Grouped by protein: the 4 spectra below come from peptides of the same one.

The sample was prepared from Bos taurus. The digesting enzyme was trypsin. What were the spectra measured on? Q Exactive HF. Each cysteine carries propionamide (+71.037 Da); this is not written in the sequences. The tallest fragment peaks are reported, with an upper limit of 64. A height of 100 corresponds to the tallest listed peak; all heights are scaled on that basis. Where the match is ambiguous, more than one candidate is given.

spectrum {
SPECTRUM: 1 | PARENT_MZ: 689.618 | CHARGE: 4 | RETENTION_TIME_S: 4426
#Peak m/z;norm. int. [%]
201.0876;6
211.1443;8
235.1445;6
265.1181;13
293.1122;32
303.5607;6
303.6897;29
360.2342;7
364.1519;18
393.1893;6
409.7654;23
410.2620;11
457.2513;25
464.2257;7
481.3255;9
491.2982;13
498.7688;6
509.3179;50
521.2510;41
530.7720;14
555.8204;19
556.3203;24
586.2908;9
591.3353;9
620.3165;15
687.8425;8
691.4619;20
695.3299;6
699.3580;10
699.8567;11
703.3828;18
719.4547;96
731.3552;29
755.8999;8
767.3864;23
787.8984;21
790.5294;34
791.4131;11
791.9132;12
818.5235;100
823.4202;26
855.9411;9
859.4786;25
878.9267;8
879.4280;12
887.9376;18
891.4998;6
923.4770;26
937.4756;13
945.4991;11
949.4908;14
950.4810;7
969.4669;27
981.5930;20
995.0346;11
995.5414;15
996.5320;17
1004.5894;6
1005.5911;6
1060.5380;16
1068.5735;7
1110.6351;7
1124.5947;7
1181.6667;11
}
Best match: RPVGVPLVYEALSWQHGVFVGAAM(ox)R
Reliability: very strong
Interpreted peaks: 201.0876 is internal EA; 211.1443 is internal PL; 265.1181 is internal YE-28; 293.1122 is internal YE; 303.6897 is b6^2+; 360.2342 is b7^2+; 364.1519 is internal YEA; 393.1893 is y3; 409.7654 is b8^2+; 457.2513 is y5-64; 464.2257 is y4; 481.3255 is a5; 491.2982 is b9^2+; 498.7688 is y10-64^2+; 509.3179 is b5; 521.2510 is y5; 530.7720 is y10^2+; 555.8204 is b10^2+; 556.3203 is y6-64; 586.2908 is y11-17^2+; 591.3353 is b11^2+; 620.3165 is y6; 687.8425 is y12^2+; 691.4619 is a7; 699.3580 is y13-64^2+; 699.8567 is y13-64^2+ iso1; 719.4547 is b7; 731.3552 is y13^2+; 755.8999 is y14-64^2+; 767.3864 is y7; 787.8984 is y14^2+; 790.5294 is a8; 791.4131 is y15-64^2+; 791.9132 is y15-64^2+ iso1; 818.5235 is b8; 823.4202 is y15^2+; 855.9411 is y16-64^2+; 859.4786 is y9-64; 878.9267 is y16-18^2+; 879.4280 is y16-17^2+; 887.9376 is y16^2+; 923.4770 is y9; 937.4756 is y17-64^2+; 945.4991 is b17^2+; 969.4669 is y17^2+; 981.5930 is b9; 995.0346 is b18^2+; 995.5414 is b18^2+ iso1; 996.5320 is y10-64; 1060.5380 is y10; 1068.5735 is b19^2+; 1110.6351 is b10; 1124.5947 is y11-64; 1181.6667 is b11

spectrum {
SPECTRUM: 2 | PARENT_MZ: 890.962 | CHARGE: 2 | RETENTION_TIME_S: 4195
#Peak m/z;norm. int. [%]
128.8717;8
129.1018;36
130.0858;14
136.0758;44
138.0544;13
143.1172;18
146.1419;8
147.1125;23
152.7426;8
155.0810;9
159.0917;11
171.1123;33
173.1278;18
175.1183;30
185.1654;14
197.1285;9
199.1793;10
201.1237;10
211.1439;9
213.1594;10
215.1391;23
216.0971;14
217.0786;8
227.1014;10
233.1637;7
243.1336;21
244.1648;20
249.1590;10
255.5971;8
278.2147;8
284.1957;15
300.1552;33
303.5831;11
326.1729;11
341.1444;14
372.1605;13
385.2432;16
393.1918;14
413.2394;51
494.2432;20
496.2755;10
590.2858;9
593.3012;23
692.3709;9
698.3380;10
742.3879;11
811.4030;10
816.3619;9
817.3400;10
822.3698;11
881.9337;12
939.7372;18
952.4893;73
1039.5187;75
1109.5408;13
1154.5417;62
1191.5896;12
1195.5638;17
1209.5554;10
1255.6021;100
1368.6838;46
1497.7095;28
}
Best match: IGIELTDSPYVVTSMR
Reliability: very strong
Interpreted peaks: 136.0758 is immonium Y; 143.1172 is a2; 171.1123 is b2; 173.1278 is internal VT-28; 175.1183 is y1; 197.1285 is internal LT-18; 201.1237 is internal VT; 215.1391 is internal LT; 243.1336 is internal IE; 284.1957 is b3; 300.1552 is internal GIE; 385.2432 is a4; 393.1918 is y3; 413.2394 is b4; 494.2432 is y4; 593.3012 is y5; 692.3709 is y6; 742.3879 is b7; 952.4893 is y8; 1039.5187 is y9; 1154.5417 is y10; 1255.6021 is y11; 1368.6838 is y12; 1497.7095 is y13

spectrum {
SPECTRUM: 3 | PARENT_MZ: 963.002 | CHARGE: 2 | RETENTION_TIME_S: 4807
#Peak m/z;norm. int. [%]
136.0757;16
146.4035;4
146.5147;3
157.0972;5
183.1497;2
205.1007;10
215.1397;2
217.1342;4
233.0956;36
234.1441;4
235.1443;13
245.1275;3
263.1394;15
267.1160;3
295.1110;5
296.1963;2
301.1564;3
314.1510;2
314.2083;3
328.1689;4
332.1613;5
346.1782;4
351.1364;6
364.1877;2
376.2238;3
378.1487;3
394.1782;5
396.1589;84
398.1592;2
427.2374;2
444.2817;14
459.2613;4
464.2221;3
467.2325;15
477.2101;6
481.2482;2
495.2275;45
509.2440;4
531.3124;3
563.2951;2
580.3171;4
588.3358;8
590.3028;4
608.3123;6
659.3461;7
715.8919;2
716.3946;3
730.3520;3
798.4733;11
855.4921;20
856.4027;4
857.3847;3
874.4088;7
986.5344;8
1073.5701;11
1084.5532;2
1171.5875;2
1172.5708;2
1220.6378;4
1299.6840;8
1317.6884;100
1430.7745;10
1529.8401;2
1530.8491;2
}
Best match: TMYVIPFSMGPLGSPLSK
Reliability: very strong
Interpreted peaks: 136.0757 is immonium Y; 205.1007 is a2; 217.1342 is internal PF-28; 233.0956 is b2; 234.1441 is y2; 235.1443 is internal YV-28; 245.1275 is internal PF; 263.1394 is internal YV; 267.1160 is internal MY-28; 295.1110 is internal MY; 314.1510 is internal PFS-18; 332.1613 is internal PFS; 376.2238 is internal YVI; 378.1487 is b3-18; 394.1782 is internal MYV; 396.1589 is b3; 444.2817 is y4; 467.2325 is a4; 495.2275 is b4; 531.3124 is y5; 580.3171 is a5; 588.3358 is y6; 590.3028 is b5-18; 608.3123 is b5; 659.3461 is y13^2+; 715.8919 is y14^2+; 716.3946 is y14^2+ iso1; 798.4733 is y8; 855.4921 is y9; 986.5344 is y10; 1073.5701 is y11; 1220.6378 is y12; 1299.6840 is y13-18; 1317.6884 is y13; 1430.7745 is y14; 1529.8401 is y15; 1530.8491 is y15 iso1

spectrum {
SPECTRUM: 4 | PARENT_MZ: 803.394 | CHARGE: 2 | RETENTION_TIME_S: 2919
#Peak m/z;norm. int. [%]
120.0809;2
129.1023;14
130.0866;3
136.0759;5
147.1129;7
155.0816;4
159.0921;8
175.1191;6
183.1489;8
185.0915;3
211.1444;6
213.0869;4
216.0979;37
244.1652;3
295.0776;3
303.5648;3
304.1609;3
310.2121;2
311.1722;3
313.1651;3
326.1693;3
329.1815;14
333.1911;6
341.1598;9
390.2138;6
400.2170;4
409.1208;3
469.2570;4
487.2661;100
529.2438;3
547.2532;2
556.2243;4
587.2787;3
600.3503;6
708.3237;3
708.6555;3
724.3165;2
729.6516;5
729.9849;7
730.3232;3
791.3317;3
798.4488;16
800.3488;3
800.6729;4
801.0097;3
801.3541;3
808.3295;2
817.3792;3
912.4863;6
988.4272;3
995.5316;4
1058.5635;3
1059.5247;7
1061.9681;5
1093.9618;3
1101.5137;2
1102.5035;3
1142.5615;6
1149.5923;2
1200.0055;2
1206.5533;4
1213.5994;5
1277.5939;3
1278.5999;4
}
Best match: TNLAM(ox)M(ox)NPTLPGWK
Reliability: very strong
Interpreted peaks: 129.1023 is y1-18; 130.0866 is y1-17; 147.1129 is y1; 155.0816 is internal PG; 159.0921 is immonium W; 183.1489 is internal LP-28; 211.1444 is internal LP; 216.0979 is b2; 295.0776 is internal M(ox)M(ox); 311.1722 is b3-18; 329.1815 is b3; 333.1911 is y2; 341.1598 is internal PGW; 390.2138 is y3; 400.2170 is b4; 409.1208 is internal M(ox)M(ox)N; 469.2570 is y4-18; 487.2661 is y4; 529.2438 is b5-18; 547.2532 is b5; 600.3503 is y5; 798.4488 is y7; 808.3295 is b7; 912.4863 is y8; 988.4272 is b9-18; 995.5316 is y9-64; 1059.5247 is y9; 1101.5137 is b10-18; 1102.5035 is b10-17; 1142.5615 is y10-64; 1206.5533 is y10; 1213.5994 is y11-64; 1277.5939 is y11; 1278.5999 is y11 iso1

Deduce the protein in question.
Phosphoenolpyruvate carboxykinase, cytosolic [GTP] (PCK1, Q8HYZ4).

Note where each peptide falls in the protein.
TMYVIPFSMGPLGSPLSK (138-155), IGIELTDSPYVVTSMR (156-171), TNLAMMNPTLPGWK (291-304), RPVGVPLVYEALSWQHGVFVGAAMR (437-461).

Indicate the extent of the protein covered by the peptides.
73/622 residues (12%).